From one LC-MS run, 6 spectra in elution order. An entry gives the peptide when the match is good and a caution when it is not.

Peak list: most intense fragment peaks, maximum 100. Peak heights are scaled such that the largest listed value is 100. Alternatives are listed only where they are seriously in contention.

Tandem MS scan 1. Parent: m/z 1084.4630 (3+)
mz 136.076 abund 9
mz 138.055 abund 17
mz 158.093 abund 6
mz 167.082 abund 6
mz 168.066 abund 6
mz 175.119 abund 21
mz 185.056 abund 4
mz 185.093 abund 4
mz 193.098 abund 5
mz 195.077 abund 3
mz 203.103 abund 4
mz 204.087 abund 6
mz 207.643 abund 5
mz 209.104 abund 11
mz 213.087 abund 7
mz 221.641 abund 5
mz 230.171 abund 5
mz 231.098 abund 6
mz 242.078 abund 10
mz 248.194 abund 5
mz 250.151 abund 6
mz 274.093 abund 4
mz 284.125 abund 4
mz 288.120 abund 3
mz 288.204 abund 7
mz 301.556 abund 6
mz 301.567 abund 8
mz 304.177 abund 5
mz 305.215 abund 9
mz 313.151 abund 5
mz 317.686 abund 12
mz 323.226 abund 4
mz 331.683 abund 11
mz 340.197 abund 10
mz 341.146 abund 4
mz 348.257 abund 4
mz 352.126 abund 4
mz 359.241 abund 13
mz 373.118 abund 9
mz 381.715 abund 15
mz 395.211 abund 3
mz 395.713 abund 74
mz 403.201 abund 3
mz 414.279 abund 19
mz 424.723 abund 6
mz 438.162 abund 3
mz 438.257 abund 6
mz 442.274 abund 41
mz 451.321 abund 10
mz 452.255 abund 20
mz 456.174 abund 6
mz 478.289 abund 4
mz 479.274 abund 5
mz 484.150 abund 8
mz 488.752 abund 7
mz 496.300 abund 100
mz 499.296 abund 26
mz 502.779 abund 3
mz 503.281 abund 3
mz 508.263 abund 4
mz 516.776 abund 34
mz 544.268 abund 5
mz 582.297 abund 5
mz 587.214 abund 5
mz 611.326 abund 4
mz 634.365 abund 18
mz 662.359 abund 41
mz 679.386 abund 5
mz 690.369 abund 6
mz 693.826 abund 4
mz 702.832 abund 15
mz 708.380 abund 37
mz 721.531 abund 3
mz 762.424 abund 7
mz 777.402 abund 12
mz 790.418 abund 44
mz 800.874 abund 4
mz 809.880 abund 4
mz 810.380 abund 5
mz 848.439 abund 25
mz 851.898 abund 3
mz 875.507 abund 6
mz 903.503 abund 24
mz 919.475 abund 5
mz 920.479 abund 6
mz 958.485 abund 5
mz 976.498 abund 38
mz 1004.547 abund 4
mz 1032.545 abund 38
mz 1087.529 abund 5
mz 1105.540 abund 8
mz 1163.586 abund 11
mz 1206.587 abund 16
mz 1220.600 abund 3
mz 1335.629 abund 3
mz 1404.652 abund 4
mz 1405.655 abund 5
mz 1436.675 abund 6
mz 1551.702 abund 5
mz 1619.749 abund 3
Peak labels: 175.119 y1 | 288.204 y2 | 359.241 y3 | 496.300 y4 | 611.326 y5 | 708.380 y6 | 442.274 b1 | 221.641 b1^2 | 499.296 b2 | 250.151 b2^2 | 662.359 b3 | 331.683 b3^2 | 790.418 b4 | 395.713 b4^2 | 903.503 b5 | 452.255 b5^2 | 1032.545 b6 | 516.776 b6^2 | 1163.586 b7 | 582.297 b7^2 | 1220.600 b8 | 158.093 y1-NH3 | 478.289 y4-H2O | 479.274 y4-NH3 | 690.369 y6-H2O | 777.402 y7-H3PO4 | 848.439 y8-H3PO4 | 424.723 y8-H3PO4^2 | 919.475 y9-H3PO4 | 976.498 y10-H3PO4 | 488.752 y10-H3PO4^2 | 1105.540 y11-H3PO4 | 1206.587 y12-H3PO4 | 1335.629 y13-H3PO4 | 1436.675 y14-H3PO4 | 1551.702 y15-H3PO4 | 508.263 b6-NH3^2 | 1404.652 b10-H3PO4 | 702.832 b10-H3PO4^2 | 809.880 b12-H3PO4^2 | 414.279 a1 | 634.365 a3 | 762.424 a4 | 875.507 a5 | 1004.547 a6 | 185.093 internal-PD-CO | 203.103 internal-TE-CO | 209.104 internal-HA | 213.087 internal-PD | 231.098 internal-TE | 288.120 internal-TEG | 136.076 Imm-Y | 305.215 whole tag | 810.380 b12-H3PO4^2 M+1 | 920.479 y9-H3PO4 M+1 | 1405.655 b10-H3PO4 M+1
Top hit: [TMTpro]-HGYQLEMGS[Phospho]DVDTETEGAAS[Phospho]PDHALR picked at isotope +1
Confidence: very high, 99%
Also possible: -

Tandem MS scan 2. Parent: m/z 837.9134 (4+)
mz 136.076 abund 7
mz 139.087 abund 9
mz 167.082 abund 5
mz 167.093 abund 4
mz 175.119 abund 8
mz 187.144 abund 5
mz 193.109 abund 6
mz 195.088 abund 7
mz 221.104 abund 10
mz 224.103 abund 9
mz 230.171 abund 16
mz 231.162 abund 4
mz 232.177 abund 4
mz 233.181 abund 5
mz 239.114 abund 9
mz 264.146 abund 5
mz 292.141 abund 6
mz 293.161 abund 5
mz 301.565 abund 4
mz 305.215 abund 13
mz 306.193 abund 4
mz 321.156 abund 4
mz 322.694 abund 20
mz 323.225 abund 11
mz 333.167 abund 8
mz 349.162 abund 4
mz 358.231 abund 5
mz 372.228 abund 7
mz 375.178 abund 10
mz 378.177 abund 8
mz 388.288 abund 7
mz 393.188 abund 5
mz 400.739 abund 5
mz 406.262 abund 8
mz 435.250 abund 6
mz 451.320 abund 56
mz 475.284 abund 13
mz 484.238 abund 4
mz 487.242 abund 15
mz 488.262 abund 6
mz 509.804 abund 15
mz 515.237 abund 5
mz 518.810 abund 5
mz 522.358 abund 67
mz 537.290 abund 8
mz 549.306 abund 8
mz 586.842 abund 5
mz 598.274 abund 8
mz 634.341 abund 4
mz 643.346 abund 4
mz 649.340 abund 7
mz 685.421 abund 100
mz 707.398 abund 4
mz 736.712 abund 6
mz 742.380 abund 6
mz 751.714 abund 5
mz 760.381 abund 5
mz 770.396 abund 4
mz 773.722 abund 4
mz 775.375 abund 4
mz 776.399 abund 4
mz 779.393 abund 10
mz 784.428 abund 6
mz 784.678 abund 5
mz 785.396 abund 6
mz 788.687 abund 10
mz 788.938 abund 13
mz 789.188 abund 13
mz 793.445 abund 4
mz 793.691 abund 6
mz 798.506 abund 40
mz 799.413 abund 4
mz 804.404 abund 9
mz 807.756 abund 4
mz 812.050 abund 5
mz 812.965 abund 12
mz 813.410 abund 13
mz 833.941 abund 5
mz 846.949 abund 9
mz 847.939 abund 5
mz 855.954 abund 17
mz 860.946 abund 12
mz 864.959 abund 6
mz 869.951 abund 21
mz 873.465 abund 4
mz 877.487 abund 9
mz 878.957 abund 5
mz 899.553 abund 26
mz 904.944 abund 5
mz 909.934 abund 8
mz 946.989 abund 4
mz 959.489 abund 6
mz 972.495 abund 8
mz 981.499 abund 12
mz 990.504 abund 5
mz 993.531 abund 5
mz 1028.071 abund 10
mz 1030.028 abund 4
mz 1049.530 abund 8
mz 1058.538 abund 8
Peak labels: 451.320 y1 | 522.358 y2 | 685.421 y3 | 798.506 y4 | 899.553 y5 | 518.810 y6^2 | 406.262 b1 | 509.804 y6-H2O^2 | 586.842 y8-H2O^2 | 707.398 y11-H3PO4^2 | 475.284 b2-H3PO4 | 649.340 b9-H3PO4^2 | 813.410 b13-H3PO4^2 | 869.951 b14-H3PO4^2 | 909.934 b14-H2O^2 | 946.989 b16-H3PO4^2 | 167.093 internal-GH-CO | 195.088 internal-GH | 221.104 internal-HT-H2O | 239.114 internal-HT | 292.141 internal-PGH | 393.188 internal-PGHT | 136.076 Imm-Y | 305.215 whole tag
Top hit: [TMTpro]-TS[Phospho]SESIYSRPGSSIPGS[Phospho]PGHTIYAK[TMTpro] picked at isotope +1
Confidence: low, 55%
Also possible: [TMTpro]-TSS[Phospho]ESIYSRPGSSIPGS[Phospho]PGHTIYAK[TMTpro] picked at isotope +1 (very low, 20%); [TMTpro]-TSSES[Phospho]IYSRPGSSIPGS[Phospho]PGHTIYAK[TMTpro] picked at isotope +1 (very low, 10%)
Positional isomers that this scan does not fully resolve.

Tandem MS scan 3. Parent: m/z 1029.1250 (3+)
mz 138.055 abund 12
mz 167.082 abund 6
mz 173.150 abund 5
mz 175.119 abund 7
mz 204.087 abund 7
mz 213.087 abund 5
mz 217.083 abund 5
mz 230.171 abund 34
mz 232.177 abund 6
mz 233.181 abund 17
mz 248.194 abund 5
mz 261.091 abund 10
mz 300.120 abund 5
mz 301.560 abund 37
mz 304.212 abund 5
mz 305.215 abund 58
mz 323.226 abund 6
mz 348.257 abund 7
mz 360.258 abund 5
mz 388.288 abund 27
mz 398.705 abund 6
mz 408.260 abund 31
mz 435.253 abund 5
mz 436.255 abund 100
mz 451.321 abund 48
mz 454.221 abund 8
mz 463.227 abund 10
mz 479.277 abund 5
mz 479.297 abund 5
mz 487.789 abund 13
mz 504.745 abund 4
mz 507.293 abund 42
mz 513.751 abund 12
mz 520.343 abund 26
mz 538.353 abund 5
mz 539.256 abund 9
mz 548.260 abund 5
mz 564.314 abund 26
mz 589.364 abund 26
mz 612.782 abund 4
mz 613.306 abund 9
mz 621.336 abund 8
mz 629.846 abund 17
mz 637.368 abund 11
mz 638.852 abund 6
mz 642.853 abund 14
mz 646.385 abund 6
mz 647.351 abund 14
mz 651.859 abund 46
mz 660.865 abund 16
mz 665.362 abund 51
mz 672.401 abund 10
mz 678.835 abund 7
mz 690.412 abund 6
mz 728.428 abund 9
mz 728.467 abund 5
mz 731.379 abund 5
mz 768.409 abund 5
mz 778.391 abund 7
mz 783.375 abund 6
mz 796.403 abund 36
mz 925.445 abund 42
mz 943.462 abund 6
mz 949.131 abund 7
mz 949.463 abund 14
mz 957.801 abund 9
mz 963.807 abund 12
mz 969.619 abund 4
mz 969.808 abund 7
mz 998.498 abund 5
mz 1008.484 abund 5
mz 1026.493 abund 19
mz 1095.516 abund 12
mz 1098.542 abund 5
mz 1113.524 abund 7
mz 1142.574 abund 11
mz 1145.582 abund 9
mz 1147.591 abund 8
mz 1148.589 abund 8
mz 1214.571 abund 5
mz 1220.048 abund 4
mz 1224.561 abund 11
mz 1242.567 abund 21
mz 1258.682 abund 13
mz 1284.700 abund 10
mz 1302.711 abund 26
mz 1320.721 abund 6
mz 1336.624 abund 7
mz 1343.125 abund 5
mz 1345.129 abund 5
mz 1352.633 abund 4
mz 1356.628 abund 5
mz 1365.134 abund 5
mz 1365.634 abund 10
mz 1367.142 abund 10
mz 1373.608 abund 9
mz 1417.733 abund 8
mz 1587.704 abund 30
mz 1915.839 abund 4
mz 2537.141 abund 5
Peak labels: 451.321 y1 | 538.353 y2 | 436.255 b1 | 507.293 b2 | 564.314 b3 | 665.362 b4 | 796.403 b5 | 925.445 b6 | 1026.493 b7 | 1113.524 b8 | 1242.567 b9 | 1373.608 b10 | 1587.704 b12 | 1915.839 b16 | 520.343 y2-H2O | 647.351 b4-H2O | 778.391 b5-H2O | 1008.484 b7-H2O | 1095.516 b8-H2O | 1224.561 b9-H2O | 408.260 a1 | 479.297 a2 | 637.368 a4 | 768.409 a5 | 998.498 a7 | 1214.571 a9 | 217.083 internal-SE | 261.091 internal-ME | 305.215 whole tag
Top hit: [TMTpro]-MAGTMETSEMVN[Deamidated]GAAEQRT[Phospho]S[Phospho]SK[TMTpro]
Confidence: high, 85%
Also possible: -

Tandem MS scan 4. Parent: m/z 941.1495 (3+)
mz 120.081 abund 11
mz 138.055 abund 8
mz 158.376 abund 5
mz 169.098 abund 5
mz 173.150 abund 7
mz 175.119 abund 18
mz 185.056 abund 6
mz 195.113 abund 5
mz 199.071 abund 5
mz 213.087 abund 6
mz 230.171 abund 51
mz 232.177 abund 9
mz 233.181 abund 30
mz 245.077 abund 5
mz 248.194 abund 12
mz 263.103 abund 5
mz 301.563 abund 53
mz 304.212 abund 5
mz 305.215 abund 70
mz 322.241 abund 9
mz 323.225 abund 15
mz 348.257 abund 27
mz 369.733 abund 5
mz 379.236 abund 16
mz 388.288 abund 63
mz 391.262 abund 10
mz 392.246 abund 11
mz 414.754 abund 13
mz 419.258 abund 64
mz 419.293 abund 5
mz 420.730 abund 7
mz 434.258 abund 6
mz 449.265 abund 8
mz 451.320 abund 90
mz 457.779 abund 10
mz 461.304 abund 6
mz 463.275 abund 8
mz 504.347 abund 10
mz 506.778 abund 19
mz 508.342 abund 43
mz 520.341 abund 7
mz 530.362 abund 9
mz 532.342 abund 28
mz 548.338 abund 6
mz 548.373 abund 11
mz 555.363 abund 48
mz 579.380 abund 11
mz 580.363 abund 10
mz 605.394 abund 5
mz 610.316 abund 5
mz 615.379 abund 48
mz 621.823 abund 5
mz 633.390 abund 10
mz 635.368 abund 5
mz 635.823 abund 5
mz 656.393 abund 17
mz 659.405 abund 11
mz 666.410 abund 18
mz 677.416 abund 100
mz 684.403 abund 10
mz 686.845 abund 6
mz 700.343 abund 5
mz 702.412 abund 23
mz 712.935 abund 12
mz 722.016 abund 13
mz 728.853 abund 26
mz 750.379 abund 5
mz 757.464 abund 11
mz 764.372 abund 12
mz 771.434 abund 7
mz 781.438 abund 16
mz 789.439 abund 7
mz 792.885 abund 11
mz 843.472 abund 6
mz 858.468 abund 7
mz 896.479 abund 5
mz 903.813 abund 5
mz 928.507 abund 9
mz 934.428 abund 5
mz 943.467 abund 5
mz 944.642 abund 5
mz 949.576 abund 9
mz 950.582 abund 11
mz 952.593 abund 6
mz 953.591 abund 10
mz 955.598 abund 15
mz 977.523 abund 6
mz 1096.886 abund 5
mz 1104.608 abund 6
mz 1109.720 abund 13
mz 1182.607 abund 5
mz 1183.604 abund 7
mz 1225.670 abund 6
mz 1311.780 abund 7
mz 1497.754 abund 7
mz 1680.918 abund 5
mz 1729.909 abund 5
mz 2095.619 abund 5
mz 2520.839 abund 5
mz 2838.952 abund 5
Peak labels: 451.320 y1 | 580.363 y2 | 677.416 y3 | 1109.720 y4 | 555.363 y4^2 | 1311.780 y6 | 656.393 y6^2 | 712.935 y7^2 | 419.258 b1 | 532.342 b2 | 633.390 b3 | 659.405 y3-H2O | 615.379 b3-H2O | 702.412 b4-H3PO4 | 789.439 b5-H3PO4 | 391.262 a1 | 504.347 a2 | 605.394 a3 | 635.368 internal-SDK[TMTpro] | 305.215 whole tag
Top hit: [TMTpro]-NLTS[Phospho]SS[Phospho]LNDISDK[TMTpro]PEK[TMTpro] picked at isotope +1
Confidence: low, 50%
Also possible: [TMTpro]-NLTSS[Phospho]S[Phospho]LNDISDK[TMTpro]PEK[TMTpro] picked at isotope +1 (very low, 35%); [TMTpro]-NLTS[Phospho]S[Phospho]SLNDISDK[TMTpro]PEK[TMTpro] picked at isotope +1 (very low, 10%); [TMTpro]-NLT[Phospho]SSS[Phospho]LNDISDK[TMTpro]PEK[TMTpro] picked at isotope +1 (very low, 5%)
Positional isomers that this scan does not fully resolve.

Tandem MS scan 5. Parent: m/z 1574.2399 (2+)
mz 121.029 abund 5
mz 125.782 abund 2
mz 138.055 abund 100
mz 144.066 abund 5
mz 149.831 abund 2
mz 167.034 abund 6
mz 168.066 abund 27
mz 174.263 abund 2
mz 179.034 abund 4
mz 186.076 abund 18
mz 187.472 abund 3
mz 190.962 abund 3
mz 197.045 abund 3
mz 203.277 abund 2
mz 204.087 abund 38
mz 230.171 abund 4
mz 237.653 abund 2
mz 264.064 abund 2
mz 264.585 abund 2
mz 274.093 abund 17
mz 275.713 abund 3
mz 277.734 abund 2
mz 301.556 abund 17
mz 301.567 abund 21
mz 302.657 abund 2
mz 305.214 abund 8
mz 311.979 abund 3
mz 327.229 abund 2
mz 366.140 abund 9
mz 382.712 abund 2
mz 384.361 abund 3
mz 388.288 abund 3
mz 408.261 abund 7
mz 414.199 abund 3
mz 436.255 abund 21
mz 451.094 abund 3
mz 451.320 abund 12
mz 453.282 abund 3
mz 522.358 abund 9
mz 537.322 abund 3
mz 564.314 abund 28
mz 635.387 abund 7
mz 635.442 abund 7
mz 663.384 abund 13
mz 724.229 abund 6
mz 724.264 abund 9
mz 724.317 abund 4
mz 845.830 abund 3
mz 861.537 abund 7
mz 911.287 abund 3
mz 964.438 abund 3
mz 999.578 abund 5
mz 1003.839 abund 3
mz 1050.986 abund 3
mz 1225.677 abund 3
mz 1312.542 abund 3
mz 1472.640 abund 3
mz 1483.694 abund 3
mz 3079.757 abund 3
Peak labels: 451.320 y1 | 522.358 y2 | 635.442 y3 | 861.537 y5 | 436.255 b1 | 564.314 b2 | 663.384 b3 | 408.261 a1 | 635.387 a3 | 305.214 whole tag
Top hit: [TMTpro]-MQVPTAEEM[Oxidation]SSLT[Phospho]PESS[Phospho]PELAK[TMTpro] picked at isotope +1
Confidence: very low, 20%
Also possible: [TMTpro]-MQVPTAEEM[Oxidation]SS[Phospho]LTPESS[Phospho]PELAK[TMTpro] picked at isotope +1 (very low, 15%); [TMTpro]-MQVPT[Phospho]AEEM[Oxidation]SSLTPESS[Phospho]PELAK[TMTpro] picked at isotope +1 (very low, 10%); [TMTpro]-MQVPTAEEM[Oxidation]S[Phospho]SLTPESS[Phospho]PELAK[TMTpro] picked at isotope +1 (very low, 10%)
Positional isomers that this scan does not fully resolve.

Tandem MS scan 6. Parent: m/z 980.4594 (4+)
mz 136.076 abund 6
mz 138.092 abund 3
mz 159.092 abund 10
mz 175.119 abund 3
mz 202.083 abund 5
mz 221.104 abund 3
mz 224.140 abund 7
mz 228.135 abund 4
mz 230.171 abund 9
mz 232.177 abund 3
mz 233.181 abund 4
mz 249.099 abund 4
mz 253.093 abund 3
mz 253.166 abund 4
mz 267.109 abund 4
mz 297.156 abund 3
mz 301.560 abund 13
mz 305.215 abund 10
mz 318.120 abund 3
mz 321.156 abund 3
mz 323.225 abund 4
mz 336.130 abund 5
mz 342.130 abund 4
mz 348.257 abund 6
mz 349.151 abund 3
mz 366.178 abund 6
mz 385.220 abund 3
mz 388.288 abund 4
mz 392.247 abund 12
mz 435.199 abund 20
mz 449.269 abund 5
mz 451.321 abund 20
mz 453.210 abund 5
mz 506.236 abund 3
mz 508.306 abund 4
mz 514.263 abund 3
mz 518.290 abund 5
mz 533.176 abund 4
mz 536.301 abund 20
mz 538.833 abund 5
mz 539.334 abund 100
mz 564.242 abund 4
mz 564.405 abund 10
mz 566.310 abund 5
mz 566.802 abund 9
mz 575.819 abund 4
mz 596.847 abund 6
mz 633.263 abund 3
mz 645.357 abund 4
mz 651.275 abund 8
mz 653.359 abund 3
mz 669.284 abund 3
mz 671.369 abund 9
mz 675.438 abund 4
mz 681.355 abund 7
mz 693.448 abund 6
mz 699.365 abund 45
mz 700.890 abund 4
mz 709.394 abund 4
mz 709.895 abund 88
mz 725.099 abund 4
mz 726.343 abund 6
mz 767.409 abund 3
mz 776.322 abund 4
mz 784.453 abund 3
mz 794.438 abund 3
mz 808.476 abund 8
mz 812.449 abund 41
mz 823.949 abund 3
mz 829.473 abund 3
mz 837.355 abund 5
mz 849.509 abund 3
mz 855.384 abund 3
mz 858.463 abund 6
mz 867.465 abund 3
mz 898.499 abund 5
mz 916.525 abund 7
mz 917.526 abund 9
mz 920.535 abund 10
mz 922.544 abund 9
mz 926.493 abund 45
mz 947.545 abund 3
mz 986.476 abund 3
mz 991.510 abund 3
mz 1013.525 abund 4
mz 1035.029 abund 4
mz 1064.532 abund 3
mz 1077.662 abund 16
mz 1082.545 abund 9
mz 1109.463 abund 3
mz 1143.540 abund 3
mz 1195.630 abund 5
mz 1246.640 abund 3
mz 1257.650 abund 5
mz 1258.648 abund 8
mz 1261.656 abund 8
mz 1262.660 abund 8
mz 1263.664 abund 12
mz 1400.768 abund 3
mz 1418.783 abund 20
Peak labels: 451.321 y1 | 564.405 y2 | 693.448 y3 | 808.476 y4 | 1077.662 y6 | 539.334 y6^2 | 596.847 y7^2 | 1418.783 y9 | 709.895 y9^2 | 767.409 y10^2 | 823.949 y11^2 | 392.247 b1 | 449.269 b2 | 536.301 b3 | 699.365 b4 | 812.449 b5 | 926.493 b6 | 1013.525 b7 | 675.438 y3-H2O | 947.545 y5-NH3 | 1400.768 y9-H2O | 700.890 y9-H2O^2 | 858.463 y12-H3PO4^2 | 991.510 y14-H3PO4^2 | 1035.029 y15-H3PO4^2 | 518.290 b3-H2O | 681.355 b4-H2O | 794.438 b5-H2O | 1082.545 b8-H3PO4 | 1195.630 b9-H3PO4 | 508.306 a3 | 671.369 a4 | 784.453 a5 | 898.499 a6 | 202.083 internal-NS | 228.135 internal-LN | 249.099 internal-EH-H2O | 267.109 internal-EH | 342.130 internal-DPE | 385.220 internal-DIR | 514.263 internal-EDIR | 533.176 internal-HS[Phospho]LD | 726.343 internal-PEDIRD | 136.076 Imm-Y | 159.092 Imm-W | 305.215 whole tag
Top hit: [TMTpro]-SGSYLNSS[Phospho]INSAWSEHS[Phospho]LDPEDIRDELK[TMTpro] picked at isotope +1
Confidence: low, 50%
Also possible: [TMTpro]-SGSYLNSSINS[Phospho]AWSEHS[Phospho]LDPEDIRDELK[TMTpro] picked at isotope +1 (very low, 20%); [TMTpro]-SGSYLNSS[Phospho]INSAWS[Phospho]EHSLDPEDIRDELK[TMTpro] picked at isotope +1 (very low, 15%); [TMTpro]-SGSYLNSSINS[Phospho]AWS[Phospho]EHSLDPEDIRDELK[TMTpro] picked at isotope +1 (very low, 5%)
Positional isomers that this scan does not fully resolve.

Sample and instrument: Sample origin: Mus musculus. Recorded for this sample: material: brain. Proteolysis: trypsin. Instrument = Q Exactive HF; fragmentation = HCD.